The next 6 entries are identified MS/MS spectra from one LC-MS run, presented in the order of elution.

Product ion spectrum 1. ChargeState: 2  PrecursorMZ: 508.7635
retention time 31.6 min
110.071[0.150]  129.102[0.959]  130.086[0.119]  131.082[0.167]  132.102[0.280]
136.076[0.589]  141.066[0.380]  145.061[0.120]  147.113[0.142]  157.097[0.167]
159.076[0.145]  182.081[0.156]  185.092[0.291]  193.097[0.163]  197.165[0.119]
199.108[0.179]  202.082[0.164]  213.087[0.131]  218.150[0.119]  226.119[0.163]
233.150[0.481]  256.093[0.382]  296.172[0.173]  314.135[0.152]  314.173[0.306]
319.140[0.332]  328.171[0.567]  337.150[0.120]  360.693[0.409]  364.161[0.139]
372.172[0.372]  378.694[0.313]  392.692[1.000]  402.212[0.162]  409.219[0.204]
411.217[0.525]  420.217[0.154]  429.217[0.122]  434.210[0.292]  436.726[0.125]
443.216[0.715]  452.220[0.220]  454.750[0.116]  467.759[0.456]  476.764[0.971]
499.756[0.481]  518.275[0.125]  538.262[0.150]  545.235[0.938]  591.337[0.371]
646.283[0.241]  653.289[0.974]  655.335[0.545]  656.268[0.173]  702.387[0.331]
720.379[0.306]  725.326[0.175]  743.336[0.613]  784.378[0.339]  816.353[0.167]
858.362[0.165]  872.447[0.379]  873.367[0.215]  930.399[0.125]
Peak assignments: {"110.071": "imm. H", "132.102": "y1", "185.092": "b2-CH4SO", "233.150": "y2", "328.171": "b5++", "392.692": "b6++", "434.210": "b7-H2O++", "443.216": "b7++", "476.764": "p-CH4SO++", "499.756": "p-H2O++", "518.275": "b4", "591.337": "b5-CH4SO", "655.335": "b5", "720.379": "b6-CH4SO", "784.378": "b6"}
Candidate sequences:
* TM(ox)RLHETL 98%

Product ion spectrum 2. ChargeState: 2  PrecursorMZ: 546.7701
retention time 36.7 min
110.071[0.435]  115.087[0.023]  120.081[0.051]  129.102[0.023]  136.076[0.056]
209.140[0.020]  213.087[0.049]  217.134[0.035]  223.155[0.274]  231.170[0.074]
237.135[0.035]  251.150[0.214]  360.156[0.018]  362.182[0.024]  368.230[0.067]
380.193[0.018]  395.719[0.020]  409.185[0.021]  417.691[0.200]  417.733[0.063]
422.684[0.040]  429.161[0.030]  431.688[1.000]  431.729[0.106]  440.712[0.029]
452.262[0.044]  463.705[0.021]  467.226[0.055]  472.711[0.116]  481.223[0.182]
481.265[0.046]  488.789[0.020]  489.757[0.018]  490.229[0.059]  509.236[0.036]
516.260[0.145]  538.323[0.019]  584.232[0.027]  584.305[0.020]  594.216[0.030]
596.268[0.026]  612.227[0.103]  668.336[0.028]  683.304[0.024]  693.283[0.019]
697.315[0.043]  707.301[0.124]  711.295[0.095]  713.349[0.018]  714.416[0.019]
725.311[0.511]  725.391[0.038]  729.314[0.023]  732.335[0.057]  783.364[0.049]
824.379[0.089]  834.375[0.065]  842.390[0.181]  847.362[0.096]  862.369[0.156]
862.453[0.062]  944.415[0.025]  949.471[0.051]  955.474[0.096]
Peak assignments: {"110.071": "imm. H", "209.140": "HV-CO internal", "223.155": "a2", "231.170": "y2", "237.135": "HV internal", "251.150": "b2", "362.182": "b3-H2O", "368.230": "y3", "380.193": "b3", "422.684": "b7-H2O++", "431.688": "b7++", "481.223": "b8++", "509.236": "b4", "584.305": "y5", "596.268": "b5", "697.315": "a6", "707.301": "b6-H2O", "713.349": "y6", "725.311": "b6", "824.379": "y7-H2O", "834.375": "a7", "842.390": "y7", "862.369": "b7", "955.474": "y8"}
Candidate sequences:
* HIEESEHVL 99%

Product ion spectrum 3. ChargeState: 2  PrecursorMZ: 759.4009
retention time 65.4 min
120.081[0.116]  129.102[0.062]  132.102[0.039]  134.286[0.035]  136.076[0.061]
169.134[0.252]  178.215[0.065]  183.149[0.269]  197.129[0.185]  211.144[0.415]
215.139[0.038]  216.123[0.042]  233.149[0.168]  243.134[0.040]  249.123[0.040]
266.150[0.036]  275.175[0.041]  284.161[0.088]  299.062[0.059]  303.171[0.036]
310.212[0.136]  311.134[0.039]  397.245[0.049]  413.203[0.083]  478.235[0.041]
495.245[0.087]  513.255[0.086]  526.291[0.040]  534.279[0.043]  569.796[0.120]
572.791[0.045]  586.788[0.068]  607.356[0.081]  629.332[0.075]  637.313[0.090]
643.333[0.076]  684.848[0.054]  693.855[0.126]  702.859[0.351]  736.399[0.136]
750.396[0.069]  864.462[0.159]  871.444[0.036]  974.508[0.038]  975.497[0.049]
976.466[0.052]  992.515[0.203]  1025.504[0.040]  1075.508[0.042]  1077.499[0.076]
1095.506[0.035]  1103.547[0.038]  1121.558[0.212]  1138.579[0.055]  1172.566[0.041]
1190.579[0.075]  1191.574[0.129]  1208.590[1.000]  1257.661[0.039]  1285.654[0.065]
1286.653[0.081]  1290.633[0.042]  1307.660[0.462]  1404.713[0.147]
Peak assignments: {"120.081": "imm. F", "132.102": "y1", "169.134": "PV-CO internal", "183.149": "a2", "197.129": "PV internal", "211.144": "b2", "215.139": "y2-H2O", "233.149": "y2", "249.123": "FT internal", "266.150": "PVS-H2O internal", "284.161": "PVS internal", "310.212": "b3", "397.245": "b4", "413.203": "PVSE internal", "526.291": "b5", "534.279": "b9++", "569.796": "b10++", "607.356": "y5", "637.313": "b6-NH3", "643.333": "b11++", "684.848": "b12-H2O++", "693.855": "b12++", "702.859": "y12++", "736.399": "y6", "750.396": "p-H2O++", "864.462": "y7", "974.508": "y8-H2O", "975.497": "y8-NH3", "992.515": "y8", "1103.547": "y9-H2O", "1121.558": "y9", "1138.579": "b10", "1190.579": "y10-H2O", "1191.574": "y10-NH3", "1208.590": "y10", "1257.661": "a11", "1285.654": "b11", "1286.653": "b11 M+1", "1290.633": "y11-NH3", "1307.660": "y11", "1404.713": "y12"}
Candidate sequences:
* LPVSEQQERAFTL 99%

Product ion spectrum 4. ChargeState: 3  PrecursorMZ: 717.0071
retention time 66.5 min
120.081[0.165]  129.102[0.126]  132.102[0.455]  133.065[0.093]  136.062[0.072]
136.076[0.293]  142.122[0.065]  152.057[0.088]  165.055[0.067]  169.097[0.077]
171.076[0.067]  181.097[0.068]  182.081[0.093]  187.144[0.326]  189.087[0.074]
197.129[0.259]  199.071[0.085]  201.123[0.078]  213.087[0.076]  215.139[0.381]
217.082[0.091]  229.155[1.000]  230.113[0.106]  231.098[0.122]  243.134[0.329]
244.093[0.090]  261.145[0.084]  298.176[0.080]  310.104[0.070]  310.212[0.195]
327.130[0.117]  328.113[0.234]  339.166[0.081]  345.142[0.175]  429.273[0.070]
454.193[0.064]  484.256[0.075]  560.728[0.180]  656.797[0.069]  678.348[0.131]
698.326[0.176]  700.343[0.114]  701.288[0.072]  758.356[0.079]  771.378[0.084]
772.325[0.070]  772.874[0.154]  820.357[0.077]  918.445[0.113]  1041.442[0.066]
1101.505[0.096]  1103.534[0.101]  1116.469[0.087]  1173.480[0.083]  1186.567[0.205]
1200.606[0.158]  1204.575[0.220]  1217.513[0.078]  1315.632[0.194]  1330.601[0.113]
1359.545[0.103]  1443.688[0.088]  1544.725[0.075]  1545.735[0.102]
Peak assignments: {"132.102": "y1", "187.144": "a2", "197.129": "b2-H2O", "215.139": "b2", "243.134": "y2-H2O", "261.145": "y2", "310.212": "b3-H2O", "327.130": "DQT-H2O internal", "345.142": "DQT internal", "429.273": "b4", "772.874": "b13++", "1200.606": "b10", "1315.632": "b11", "1443.688": "b12", "1544.725": "b13", "1545.735": "b13 M+1"}
Candidate sequences:
* ITLTWQRDGEDQTQDTEL 90%

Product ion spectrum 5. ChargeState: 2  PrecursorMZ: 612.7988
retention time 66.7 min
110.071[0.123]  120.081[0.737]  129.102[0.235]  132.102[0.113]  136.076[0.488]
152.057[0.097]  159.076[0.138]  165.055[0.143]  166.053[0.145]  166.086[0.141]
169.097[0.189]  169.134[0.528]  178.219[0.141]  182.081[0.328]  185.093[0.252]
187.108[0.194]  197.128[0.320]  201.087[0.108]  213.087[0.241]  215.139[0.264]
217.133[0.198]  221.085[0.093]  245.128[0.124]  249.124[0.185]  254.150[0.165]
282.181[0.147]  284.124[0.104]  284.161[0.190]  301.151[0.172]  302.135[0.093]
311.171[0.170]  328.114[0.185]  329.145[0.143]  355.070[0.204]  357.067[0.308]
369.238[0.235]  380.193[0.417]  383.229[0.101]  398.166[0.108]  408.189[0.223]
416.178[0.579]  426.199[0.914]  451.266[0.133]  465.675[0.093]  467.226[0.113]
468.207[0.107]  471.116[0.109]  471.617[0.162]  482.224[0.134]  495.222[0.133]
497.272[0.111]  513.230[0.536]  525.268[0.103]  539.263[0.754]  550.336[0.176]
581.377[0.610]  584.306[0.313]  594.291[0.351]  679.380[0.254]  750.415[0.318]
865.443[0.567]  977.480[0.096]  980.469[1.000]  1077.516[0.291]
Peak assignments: {"120.081": "imm. F", "132.102": "y1", "136.076": "imm. Y", "217.133": "a2", "245.128": "b2", "328.114": "PDD internal", "451.266": "y3", "482.224": "y8-NH3++", "539.263": "y9++", "550.336": "y4", "679.380": "y5", "750.415": "y6", "865.443": "y7", "980.469": "y8", "1077.516": "y9"}
Candidate sequences:
* FPDDAEVYRL 99%

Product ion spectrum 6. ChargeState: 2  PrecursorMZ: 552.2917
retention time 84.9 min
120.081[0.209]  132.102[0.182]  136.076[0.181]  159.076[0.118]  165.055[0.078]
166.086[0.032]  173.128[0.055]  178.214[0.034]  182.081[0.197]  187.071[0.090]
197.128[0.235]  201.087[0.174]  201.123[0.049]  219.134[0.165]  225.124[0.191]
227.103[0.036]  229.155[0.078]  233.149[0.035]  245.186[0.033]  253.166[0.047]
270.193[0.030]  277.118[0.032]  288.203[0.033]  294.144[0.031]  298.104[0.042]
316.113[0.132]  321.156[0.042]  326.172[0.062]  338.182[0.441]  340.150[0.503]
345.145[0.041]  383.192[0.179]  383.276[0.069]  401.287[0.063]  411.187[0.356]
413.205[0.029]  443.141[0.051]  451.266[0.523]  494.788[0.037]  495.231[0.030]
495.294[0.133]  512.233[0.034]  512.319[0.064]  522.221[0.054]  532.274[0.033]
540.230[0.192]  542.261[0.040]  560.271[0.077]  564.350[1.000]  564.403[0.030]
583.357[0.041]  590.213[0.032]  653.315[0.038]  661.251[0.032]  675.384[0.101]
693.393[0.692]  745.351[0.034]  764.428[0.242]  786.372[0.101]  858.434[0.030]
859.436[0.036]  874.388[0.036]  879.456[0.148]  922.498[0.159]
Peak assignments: {"136.076": "imm. Y", "159.076": "DA-CO internal", "182.081": "y1", "187.071": "DA internal", "197.128": "a2", "201.087": "AE internal", "225.124": "b2", "270.193": "LR internal", "298.104": "DAE-H2O internal", "316.113": "DAE internal", "321.156": "y2-NH3", "338.182": "y2", "340.150": "b3", "383.192": "a4", "383.276": "LLR internal", "411.187": "b4", "451.266": "y3", "512.233": "a5", "512.319": "ELLR internal", "522.221": "b5-H2O", "540.230": "b5", "564.350": "y4", "653.315": "b6", "675.384": "y5-H2O", "693.393": "y5", "764.428": "y6", "879.456": "y7", "922.498": "b8"}
Candidate sequences:
* (pyro)-QLDAELLRY 99%

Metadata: Species of origin: Homo sapiens. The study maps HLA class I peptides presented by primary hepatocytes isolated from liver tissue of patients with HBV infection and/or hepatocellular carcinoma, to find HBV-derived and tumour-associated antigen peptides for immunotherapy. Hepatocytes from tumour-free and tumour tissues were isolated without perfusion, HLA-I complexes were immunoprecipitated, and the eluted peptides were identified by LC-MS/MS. Recorded for this sample: extract: HLA-I bound peptides (immunoprecipitation). The spectra come from peptides that were not subjected to protease digestion. Instrument = Orbitrap Fusion Lumos; fragmentation = HCD.